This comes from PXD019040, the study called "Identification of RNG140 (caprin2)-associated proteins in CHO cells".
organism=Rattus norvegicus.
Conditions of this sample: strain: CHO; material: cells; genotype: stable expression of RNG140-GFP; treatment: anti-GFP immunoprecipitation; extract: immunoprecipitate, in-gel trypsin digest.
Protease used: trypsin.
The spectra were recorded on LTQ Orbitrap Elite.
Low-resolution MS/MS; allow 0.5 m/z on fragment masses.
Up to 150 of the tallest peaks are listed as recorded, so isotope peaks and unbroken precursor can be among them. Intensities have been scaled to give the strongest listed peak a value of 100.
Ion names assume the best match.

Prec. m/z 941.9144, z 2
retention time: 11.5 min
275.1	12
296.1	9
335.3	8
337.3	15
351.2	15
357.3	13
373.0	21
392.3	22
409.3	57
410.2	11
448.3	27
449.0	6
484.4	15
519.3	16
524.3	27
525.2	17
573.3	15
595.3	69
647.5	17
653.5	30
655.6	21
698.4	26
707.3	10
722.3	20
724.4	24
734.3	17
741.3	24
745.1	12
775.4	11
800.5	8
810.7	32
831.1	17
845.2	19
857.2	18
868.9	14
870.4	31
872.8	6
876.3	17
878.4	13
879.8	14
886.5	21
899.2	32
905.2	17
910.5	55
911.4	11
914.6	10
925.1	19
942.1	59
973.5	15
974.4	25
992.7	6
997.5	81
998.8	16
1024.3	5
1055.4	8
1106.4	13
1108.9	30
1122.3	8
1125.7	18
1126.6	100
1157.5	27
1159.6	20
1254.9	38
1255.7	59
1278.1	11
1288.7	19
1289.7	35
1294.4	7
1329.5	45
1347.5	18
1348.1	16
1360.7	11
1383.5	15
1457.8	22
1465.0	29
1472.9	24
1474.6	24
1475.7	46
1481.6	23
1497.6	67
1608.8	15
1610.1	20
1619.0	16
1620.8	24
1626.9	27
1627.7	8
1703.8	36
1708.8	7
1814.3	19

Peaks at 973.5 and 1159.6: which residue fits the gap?
Measured gap 186.1 versus residue mass 186.1: a match to tryptophan (W).

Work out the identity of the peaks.
  409.3 y3
  524.3 y4
  595.3 y5
  724.4 y6
  910.5 y7
  997.5 y8
  1125.7 y9
  1497.6 y12
  886.5 b7
  973.5 b8
  1159.6 b9
  1288.7 b10
  1474.6 b12
  1708.8 b14
  392.3 y3-NH3
  707.3 y6-NH3
  1608.8 y13-H2O
  1620.8 b13-NH3
  410.2 y3 isotope
  911.4 y7 isotope

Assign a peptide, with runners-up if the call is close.
  KQENEEQSWEADYAR: confident, 99%

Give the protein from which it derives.
Caprin family member 2 (Caprin2, A0ABK0M449), residues 388 to 402.

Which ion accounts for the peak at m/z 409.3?
m/z 409.3 is assigned as y3, that is, the last 3 residues (YAR), charge 1+.

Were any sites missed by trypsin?
missed=1; after K1.